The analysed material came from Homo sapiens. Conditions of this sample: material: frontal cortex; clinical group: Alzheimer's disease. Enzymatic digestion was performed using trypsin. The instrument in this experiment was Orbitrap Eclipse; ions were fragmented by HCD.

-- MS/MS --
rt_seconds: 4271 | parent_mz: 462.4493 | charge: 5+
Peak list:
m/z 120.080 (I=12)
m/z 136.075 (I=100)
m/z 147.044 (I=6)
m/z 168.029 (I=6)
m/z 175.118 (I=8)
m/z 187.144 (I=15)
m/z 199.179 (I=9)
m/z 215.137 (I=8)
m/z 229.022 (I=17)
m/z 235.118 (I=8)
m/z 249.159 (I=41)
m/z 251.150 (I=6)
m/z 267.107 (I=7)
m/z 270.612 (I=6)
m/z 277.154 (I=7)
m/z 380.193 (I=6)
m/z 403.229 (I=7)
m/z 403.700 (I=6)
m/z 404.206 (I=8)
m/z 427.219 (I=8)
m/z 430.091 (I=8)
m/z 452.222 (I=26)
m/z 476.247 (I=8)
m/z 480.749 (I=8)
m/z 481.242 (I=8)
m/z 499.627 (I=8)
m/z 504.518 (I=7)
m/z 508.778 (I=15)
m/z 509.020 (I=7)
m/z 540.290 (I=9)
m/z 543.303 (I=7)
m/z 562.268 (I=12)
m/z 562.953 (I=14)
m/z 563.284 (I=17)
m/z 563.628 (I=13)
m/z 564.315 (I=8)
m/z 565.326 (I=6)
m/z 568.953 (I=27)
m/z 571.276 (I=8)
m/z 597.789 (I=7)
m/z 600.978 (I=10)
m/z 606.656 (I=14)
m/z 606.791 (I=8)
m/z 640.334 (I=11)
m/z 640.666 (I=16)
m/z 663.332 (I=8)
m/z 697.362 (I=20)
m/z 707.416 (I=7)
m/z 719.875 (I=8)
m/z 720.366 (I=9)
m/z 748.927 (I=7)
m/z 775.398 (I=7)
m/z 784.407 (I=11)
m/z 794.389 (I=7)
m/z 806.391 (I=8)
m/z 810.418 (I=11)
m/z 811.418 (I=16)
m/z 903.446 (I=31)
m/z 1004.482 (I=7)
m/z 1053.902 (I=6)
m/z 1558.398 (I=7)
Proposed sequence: YILTLHELLAHTPHEHVER
Match probability: 50%
Lower-ranked matches: YIITLHELLAHTPHEHVER, probability 50%
The sequence fits with Ile and with Leu.
What each peak is for the first candidate: {"imm Y": 136.075, "y1": 175.118, "int(LT-CO)": 187.144, "int(LT)": 215.137, "int(PH)": 235.118, "a2": 249.159, "int(LH)": 251.150, "int(HE)": 267.107, "b2": 277.154, "int(LHE)": 380.193, "y3": 403.229, "y6++": 403.700, "y7++": 452.222, "int(TLHE)": 481.242, "y4": 540.290, "y9-H2O++": 562.268, "y14+++": 568.953, "y9++": 571.276, "y10-H2O++": 597.789, "y15+++": 606.656, "y10++": 606.791, "y16+++": 640.334, "y16+++ M+1": 640.666, "y11++": 663.332, "y12++": 719.875, "y13-H2O++": 775.398, "y13++": 784.407, "y6": 806.391, "y7": 903.446, "y8": 1004.482}